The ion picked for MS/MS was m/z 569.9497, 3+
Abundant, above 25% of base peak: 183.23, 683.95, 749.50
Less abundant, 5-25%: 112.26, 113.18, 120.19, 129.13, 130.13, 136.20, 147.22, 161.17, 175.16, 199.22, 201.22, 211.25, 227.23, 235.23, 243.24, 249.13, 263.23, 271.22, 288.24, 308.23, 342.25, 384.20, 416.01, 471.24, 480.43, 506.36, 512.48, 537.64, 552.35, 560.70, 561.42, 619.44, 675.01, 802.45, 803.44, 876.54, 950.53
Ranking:
* (+26.02)-ALMEYDESLRGELR - fairly high, 85%
Monoisotopic mass: 1706.8298 Da
Precursor error: -1.5 ppm
Matched intensity: 62%
Order not fixed by the main ion series: A1-L2, Y5-D6, S8-E12
Peak annotations:
136.20 → immonium Y
175.16 → y1
183.23 → a2
211.25 → b2
271.22 → y2-NH3
288.24 → y2
342.25 → b3
416.01 → y7++
471.24 → b4
480.43 → y8++
619.44 → y10++
675.01 → y11-H2O++
683.95 → y11++
749.50 → y12++ or b6

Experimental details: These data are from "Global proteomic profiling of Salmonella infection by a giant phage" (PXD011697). The sample under study is from Salmonella phage SPN3US. For digestion, trypsin was used. Data were collected on Orbitrap Fusion Lumos. Expect fragment mass errors of up to 0.5 m/z.